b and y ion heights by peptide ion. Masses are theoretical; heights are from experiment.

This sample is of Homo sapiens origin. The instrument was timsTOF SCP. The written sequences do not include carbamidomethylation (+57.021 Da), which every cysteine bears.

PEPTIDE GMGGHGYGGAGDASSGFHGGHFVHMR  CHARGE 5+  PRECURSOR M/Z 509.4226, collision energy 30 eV
m/z 539.262: 100 = y9++; m/z 470.732: 64 = y8++; m/z 443.218: 63 = y3; m/z 821.371: 50 = y15++; m/z 542.287: 45 = y4
m/z 684.823: 44 = y12++; m/z 641.307: 40 = y11++; m/z 345.181: 38 = y5++; m/z 940.457: 35 = y8; m/z 689.355: 32 = y5
m/z 544.714: 30 = b13++; m/z 883.436: 28 = y7; m/z 660.256: 27 = b7; m/z 942.421: 27 = y19++; m/z 612.796: 27 = y10++
m/z 845.336: 24 = b10; m/z 306.159: 24 = y2; m/z 902.357: 23 = b11; m/z 763.857: 23 = y14++; m/z 849.881: 23 = y16++
m/z 826.414: 22 = y6; m/z 774.299: 22 = b9; m/z 728.339: 19 = y13++; m/z 423.172: 18 = b10++; m/z 1368.638: 18 = y12
m/z 660.257: 18 = b16++; m/z 588.230: 18 = b14++; m/z 497.193: 16 = b6; m/z 440.171: 16 = b5; m/z 509.196: 12 = b12++
m/z 1077.516: 10 = y9; m/z 717.277: 10 = b8; m/z 885.400: 7 = y17++

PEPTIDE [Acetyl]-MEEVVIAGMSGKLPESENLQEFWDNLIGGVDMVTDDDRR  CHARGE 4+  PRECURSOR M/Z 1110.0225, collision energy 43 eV
m/z 531.212: 100 = b4; m/z 630.280: 56 = b5; m/z 895.921: 53 = y16++; m/z 915.437: 41 = b17++; m/z 743.364: 40 = b6
m/z 637.810: 36 = b12++; m/z 988.960: 35 = y17++; m/z 838.407: 32 = y15++; m/z 676.301: 32 = y5; m/z 331.220: 31 = y2
m/z 814.401: 28 = b7; m/z 432.144: 24 = b3; m/z 777.349: 24 = y6; m/z 871.423: 22 = b8; m/z 1029.000: 22 = b19++
m/z 1089.495: 21 = b10; m/z 1304.608: 20 = y22++; m/z 303.101: 20 = b2; m/z 1127.016: 17 = y19++; m/z 1387.696: 16 = b13
m/z 1002.463: 15 = b9; m/z 1191.045: 15 = y20++; m/z 1525.693: 11 = y26++; m/z 1062.494: 6 = y18++; m/z 1274.612: 3 = b12

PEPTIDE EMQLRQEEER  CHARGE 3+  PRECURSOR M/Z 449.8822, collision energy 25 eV
m/z 544.278: 100 = y8++; m/z 480.249: 63 = y7++; m/z 423.707: 48 = y6++; m/z 304.162: 43 = y2; m/z 609.798: 39 = y9++
m/z 658.334: 34 = b5; m/z 690.305: 31 = y5; m/z 562.247: 27 = y4; m/z 433.204: 27 = y3

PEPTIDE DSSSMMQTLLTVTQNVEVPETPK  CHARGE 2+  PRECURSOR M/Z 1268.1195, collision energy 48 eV
m/z 571.309: 100 = y5; m/z 1012.531: 29 = y9; m/z 670.377: 24 = y6; m/z 868.318: 23 = b8; m/z 1094.486: 22 = b10
m/z 345.213: 21 = y3; m/z 898.488: 21 = y8; m/z 474.256: 18 = y4; m/z 1195.533: 15 = b11; m/z 1441.753: 12 = y13
m/z 799.420: 11 = y7; m/z 981.402: 11 = b9; m/z 1241.637: 11 = y11; m/z 767.270: 3 = b7

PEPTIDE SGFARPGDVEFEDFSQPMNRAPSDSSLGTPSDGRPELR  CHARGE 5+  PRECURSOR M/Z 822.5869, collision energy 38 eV
m/z 736.379: 100 = y14++; m/z 508.743: 94 = b10++; m/z 592.805: 91 = y11++; m/z 646.799: 89 = b12++; m/z 885.392: 88 = b16++
m/z 444.222: 75 = b9++; m/z 999.504: 69 = y19++; m/z 519.267: 57 = b5; m/z 692.863: 55 = y13++; m/z 821.363: 54 = b15++
m/z 887.437: 40 = b9; m/z 1292.591: 38 = b12; m/z 788.369: 33 = b8; m/z 1016.480: 26 = b10; m/z 513.770: 16 = y9++

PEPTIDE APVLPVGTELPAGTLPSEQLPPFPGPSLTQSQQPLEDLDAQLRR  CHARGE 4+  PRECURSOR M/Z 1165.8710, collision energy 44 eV
m/z 986.538: 100 = y8; m/z 1345.698: 80 = y24++; m/z 1297.172: 79 = y23++; m/z 643.400: 66 = y5; m/z 1145.656: 66 = b12
m/z 735.440: 64 = b8; m/z 977.567: 62 = b10; m/z 381.250: 55 = b4; m/z 577.371: 36 = b6; m/z 1416.810: 8 = b15

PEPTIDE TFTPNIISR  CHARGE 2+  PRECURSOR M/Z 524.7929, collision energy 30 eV
m/z 699.415: 100 = y6; m/z 350.171: 64 = b3; m/z 602.362: 58 = y5; m/z 800.462: 53 = y7; m/z 947.531: 52 = y8
m/z 488.319: 49 = y4; m/z 249.123: 48 = b2; m/z 375.235: 45 = y3

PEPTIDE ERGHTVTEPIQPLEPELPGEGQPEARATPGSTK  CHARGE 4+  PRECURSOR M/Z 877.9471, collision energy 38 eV
m/z 791.895: 100 = y16++; m/z 624.820: 93 = b11++; m/z 455.723: 55 = b8++; m/z 961.484: 55 = y19++; m/z 489.267: 53 = y5
m/z 964.000: 51 = b17++; m/z 560.791: 46 = b10++; m/z 504.249: 44 = b9++; m/z 1082.548: 44 = y21++; m/z 729.889: 39 = b13++
m/z 673.347: 38 = b12++; m/z 1026.006: 37 = y20++; m/z 1120.575: 37 = b10; m/z 910.438: 36 = b8; m/z 794.410: 31 = b14++
m/z 1131.074: 31 = y22++; m/z 621.826: 30 = y12++; m/z 888.490: 30 = y9; m/z 1248.633: 27 = b11; m/z 842.936: 25 = b15++
m/z 680.347: 22 = b6; m/z 1458.770: 18 = b13; m/z 1007.490: 15 = b9; m/z 1251.645: 10 = y24++

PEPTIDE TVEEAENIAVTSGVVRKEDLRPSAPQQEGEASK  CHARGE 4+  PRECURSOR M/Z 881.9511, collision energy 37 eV
m/z 1014.516: 100 = b19++; m/z 659.288: 84 = b6; m/z 871.421: 70 = y16++; m/z 973.458: 40 = y9; m/z 459.209: 38 = b4
m/z 491.246: 30 = y5; m/z 530.246: 17 = b5

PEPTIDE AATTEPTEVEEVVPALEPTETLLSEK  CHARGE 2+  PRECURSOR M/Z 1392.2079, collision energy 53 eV
m/z 363.187: 100 = y3; m/z 276.155: 85 = y2; m/z 1257.584: 71 = b12; m/z 1427.763: 71 = y13; m/z 819.446: 69 = y7
m/z 476.271: 66 = y4; m/z 801.362: 65 = b8; m/z 672.320: 62 = b7; m/z 1356.653: 60 = b13; m/z 1017.546: 56 = y9
m/z 900.431: 46 = b9; m/z 474.219: 41 = b5; m/z 1029.474: 39 = b10; m/z 1146.589: 35 = y10

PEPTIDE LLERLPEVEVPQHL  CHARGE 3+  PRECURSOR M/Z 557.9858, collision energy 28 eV
m/z 658.870: 100 = y11++; m/z 723.391: 97 = y12++; m/z 540.308: 94 = b9++; m/z 494.272: 86 = y4; m/z 426.253: 81 = b7++
m/z 524.277: 72 = y9++; m/z 779.933: 71 = y13++; m/z 512.319: 62 = b4; m/z 851.499: 55 = b7; m/z 397.219: 48 = y3
m/z 1079.609: 46 = b9; m/z 950.567: 42 = b8; m/z 625.403: 39 = b5; m/z 593.341: 36 = y5; m/z 722.383: 32 = y6